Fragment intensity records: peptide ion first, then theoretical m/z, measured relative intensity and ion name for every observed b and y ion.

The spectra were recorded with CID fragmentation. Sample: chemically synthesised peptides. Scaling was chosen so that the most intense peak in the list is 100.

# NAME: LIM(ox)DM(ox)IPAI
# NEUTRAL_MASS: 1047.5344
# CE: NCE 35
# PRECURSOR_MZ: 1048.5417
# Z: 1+
Peak m/z	rel. int.	assignment
374.211	3	b3
489.238	3	b4
636.273	21	b5
749.357	100	b6
822.374	2	y7
846.410	2	b7
917.447	21	b8
935.458	1	y8
//

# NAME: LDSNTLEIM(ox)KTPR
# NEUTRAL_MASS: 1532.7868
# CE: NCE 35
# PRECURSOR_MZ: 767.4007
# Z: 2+
Peak m/z	rel. int.	assignment
272.172	10	y2
373.219	15	y3
501.314	8	y4
502.284	3	y8++
531.241	3	b5
552.808	4	y9++
581.295	1	b10++
609.829	5	y10++
631.818	3	b11++
644.325	9	b6
648.350	14	y5
653.345	100	y11++
680.345	1	b12++
710.859	11	y12++
761.434	6	y6
773.368	2	b7
886.452	4	b8
890.476	28	y7
1003.560	18	y8
1033.487	2	b9
1104.608	6	y9
1161.582	4	b10
1218.651	1	y10
1262.630	6	b11
//

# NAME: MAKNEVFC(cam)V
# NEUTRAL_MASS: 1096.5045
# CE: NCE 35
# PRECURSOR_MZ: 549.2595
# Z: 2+
Peak m/z	rel. int.	assignment
203.085	7	b2
278.117	60	y2
331.180	6	b3
410.705	4	b7++
425.185	87	y3
445.223	8	b4
448.221	1	y7++
483.739	2	y8++
490.720	77	b8++
524.254	13	y4
574.265	19	b5
653.296	3	y5
673.334	100	b6
767.339	11	y6
820.402	88	b7
895.434	29	y7
966.471	12	y8
980.433	8	b8
//

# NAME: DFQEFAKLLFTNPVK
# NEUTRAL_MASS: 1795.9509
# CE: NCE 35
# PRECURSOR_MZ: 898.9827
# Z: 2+
Peak m/z	rel. int.	assignment
343.234	11	y3
391.161	7	b3
457.277	8	y4
490.248	3	b8++
520.204	14	b4
530.332	1	y9++
558.325	19	y5
565.850	1	y10++
620.324	4	b10++
639.384	10	y11++
667.272	8	b5
670.848	4	b11++
703.906	6	y12++
705.393	60	y6
727.869	7	b12++
738.309	22	b6
767.935	24	y13++
776.396	4	b13++
818.477	47	y7
825.930	19	b14++
841.469	100	y14++
866.404	26	b7
931.561	42	y8
979.488	21	b8
1059.656	38	y9
1092.572	33	b9
1130.693	39	y10
1239.641	15	b10
1277.762	29	y11
1340.688	11	b11
1406.804	11	y12
1454.731	15	b12
1534.863	1	y13
1551.784	3	b13
1650.853	10	b14
//

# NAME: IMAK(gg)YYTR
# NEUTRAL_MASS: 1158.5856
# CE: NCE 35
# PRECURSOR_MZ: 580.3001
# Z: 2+
Peak m/z	rel. int.	assignment
175.119	3	y1
245.132	20	b2
276.167	16	y2
316.169	6	b3
422.719	6	y5++
439.230	25	y3
458.238	94	y6++
523.758	97	y7++
558.307	34	b4
602.293	59	y4
721.370	15	b5
844.431	29	y5
884.433	15	b6
915.468	100	y6
985.481	10	b7
1046.509	6	y7
//

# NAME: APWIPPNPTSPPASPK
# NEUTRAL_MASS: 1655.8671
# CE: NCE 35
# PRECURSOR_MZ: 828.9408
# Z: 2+
Peak m/z	rel. int.	assignment
355.176	9	b3
441.240	2	y9++
468.261	19	b4
565.313	2	b5
595.314	57	y12++
596.340	9	y6
651.856	4	y13++
683.372	1	y7
744.896	3	y14++
776.409	3	b7
784.420	2	y8
793.422	2	y15++
881.473	5	y9
995.516	1	y10
1061.542	4	b10
1092.568	5	y11
1189.621	100	y12
1302.705	2	y13
1413.716	1	b14
//